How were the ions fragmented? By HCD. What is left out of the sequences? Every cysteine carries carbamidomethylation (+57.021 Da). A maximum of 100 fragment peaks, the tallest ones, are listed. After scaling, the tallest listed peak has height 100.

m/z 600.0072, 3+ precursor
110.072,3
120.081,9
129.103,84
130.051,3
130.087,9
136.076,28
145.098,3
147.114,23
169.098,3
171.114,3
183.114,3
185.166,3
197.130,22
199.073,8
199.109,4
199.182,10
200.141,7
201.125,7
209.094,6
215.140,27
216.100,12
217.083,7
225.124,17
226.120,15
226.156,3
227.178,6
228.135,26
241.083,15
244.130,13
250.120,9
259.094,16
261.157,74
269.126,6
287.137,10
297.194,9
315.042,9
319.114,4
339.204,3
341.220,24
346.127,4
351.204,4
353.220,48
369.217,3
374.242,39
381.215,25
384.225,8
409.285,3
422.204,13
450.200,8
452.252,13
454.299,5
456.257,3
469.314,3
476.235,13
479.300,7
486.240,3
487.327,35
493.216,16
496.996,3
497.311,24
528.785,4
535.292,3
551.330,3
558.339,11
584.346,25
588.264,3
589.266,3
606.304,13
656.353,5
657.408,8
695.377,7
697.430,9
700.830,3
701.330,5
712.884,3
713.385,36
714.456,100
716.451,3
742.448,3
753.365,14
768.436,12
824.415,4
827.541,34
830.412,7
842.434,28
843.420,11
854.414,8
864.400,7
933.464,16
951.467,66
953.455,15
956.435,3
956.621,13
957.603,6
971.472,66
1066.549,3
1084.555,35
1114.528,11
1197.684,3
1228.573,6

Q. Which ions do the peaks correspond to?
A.
| m/z | ion |
|---|---|
| 147.114 | y1 +K |
| 261.157 | y2 +N |
| 374.242 | y3 +I |
| 487.327 | y4 +L |
| 714.456 | y6 +LN |
| 827.541 | y7 +L |
| 226.156 | b2 +KP |
| 297.194 | b3 +A |
| 384.225 | b4 +S |
| 497.311 | b5 +I |
| 584.346 | b6 +S |
| 713.385 | b7 +E |
| 842.434 | b8 +E |
| 971.472 | b9 +E |
| 486.240 | b9²⁺ |
| 1084.555 | b10 +L |
| 656.353 | b12²⁺ +LN |
| 712.884 | b13²⁺ +L |
| 129.103 | y1-H2O |
| 130.087 | y1-NH3 |
| 244.130 | y2-NH3 |
| 469.314 | y4-H2O |
| 697.430 | y6-NH3 |
| 479.300 | b5-H2O |
| 695.377 | b7-H2O |
| 824.415 | b8-H2O |
| 953.455 | b9-H2O |
| 1066.549 | b10-H2O |
| 169.098 | PA internal |
| 183.114 | SI-H2O internal |
| 199.073 | SE-H2O internal |
| 199.182 | LL-CO internal |
| 200.141 | LN-CO internal |
| 201.125 | SI internal |
| 217.083 | SE internal |
| 227.178 | LL internal |
| 228.135 | LN internal |
| 241.083 | EE-H2O internal |
| 259.094 | EE internal |
| 341.220 | LLN internal |
| 346.127 | SEE internal |
| 369.217 | PASI internal |

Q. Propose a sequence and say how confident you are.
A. KPASISEEELLNLINK - 99%

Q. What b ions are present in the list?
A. b2, b3, b4, b5, b6, b7, b8, b9, b10, b12 and b13.

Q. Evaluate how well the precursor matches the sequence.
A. Calculation gives m/z 600.0034, hence an error of +6.3 ppm.

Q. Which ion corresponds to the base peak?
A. Identity of m/z 714.456: y6 - the last 6 residues (LNLINK), charge 1+.

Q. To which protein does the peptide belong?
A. Bifunctional methylenetetrahydrofolate dehydrogenase/cyclohydrolase, mitochondrial (MTHFD2, P13995), residues 104 to 119.